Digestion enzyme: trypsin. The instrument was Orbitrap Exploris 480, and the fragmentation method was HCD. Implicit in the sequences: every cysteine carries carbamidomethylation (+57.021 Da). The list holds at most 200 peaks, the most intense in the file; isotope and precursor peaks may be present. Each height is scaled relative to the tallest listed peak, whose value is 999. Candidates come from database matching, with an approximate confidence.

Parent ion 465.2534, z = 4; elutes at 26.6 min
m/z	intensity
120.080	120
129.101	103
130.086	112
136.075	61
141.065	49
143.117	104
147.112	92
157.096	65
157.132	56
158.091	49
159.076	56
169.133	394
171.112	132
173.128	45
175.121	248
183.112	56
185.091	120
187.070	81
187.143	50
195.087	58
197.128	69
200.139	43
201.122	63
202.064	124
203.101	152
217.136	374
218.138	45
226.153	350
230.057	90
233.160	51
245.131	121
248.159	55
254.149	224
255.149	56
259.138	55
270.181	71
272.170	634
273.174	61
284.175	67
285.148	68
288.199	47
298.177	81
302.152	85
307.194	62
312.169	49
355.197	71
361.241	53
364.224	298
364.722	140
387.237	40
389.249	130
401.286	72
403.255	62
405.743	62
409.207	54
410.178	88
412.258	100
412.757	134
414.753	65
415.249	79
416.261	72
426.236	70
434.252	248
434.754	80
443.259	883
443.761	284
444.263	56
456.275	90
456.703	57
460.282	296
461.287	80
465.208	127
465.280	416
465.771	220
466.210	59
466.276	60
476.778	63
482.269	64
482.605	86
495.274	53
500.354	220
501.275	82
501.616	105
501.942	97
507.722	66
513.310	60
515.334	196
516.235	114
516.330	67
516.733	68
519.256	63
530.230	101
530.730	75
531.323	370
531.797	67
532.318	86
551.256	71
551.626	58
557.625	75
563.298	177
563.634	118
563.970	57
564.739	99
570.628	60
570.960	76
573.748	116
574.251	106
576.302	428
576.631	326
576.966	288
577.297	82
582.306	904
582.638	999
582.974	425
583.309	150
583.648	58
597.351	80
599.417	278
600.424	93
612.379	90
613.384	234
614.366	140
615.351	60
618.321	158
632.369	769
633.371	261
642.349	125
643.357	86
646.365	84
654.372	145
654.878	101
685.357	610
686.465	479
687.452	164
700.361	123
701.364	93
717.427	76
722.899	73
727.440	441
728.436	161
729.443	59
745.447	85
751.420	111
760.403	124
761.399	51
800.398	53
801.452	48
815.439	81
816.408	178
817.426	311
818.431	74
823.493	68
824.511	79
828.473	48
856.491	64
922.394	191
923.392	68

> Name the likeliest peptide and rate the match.
IGGEGHNLQEHSVVLIR (0.99)

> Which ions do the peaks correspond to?
175.12: y1 +R, 288.20: y2 +I, 401.29: y3 +L, 500.35: y4 +V, 599.42: y5 +V, 686.47: y6 +S, 412.26: y7^2+ +H, 476.78: y8^2+ +E, 597.35: y10^2+ +LQ, 654.37: y11^2+ +N, 722.90: y12^2+ +H, 482.27: y12^3+, 751.42: y13^2+ +G, 501.28: y13^3+, 563.30: y15^3+ +GE, 582.31: y16^3+ +G, 171.11: b2 +IG, 551.26: b6, 158.09: y1-NH3, 403.26: y7-H2O^2+, 531.80: y9-H2O^2+, 143.12: a2, 200.14: a3, 482.61: y12^3+ M+1, 563.63: y15^3+ M+1, 563.97: y15^3+ M+2, 582.64: y16^3+ M+1, 582.97: y16^3+ M+2, 583.31: y16^3+ M+3, 600.42: y5 M+1, 654.88: y11^2+ M+1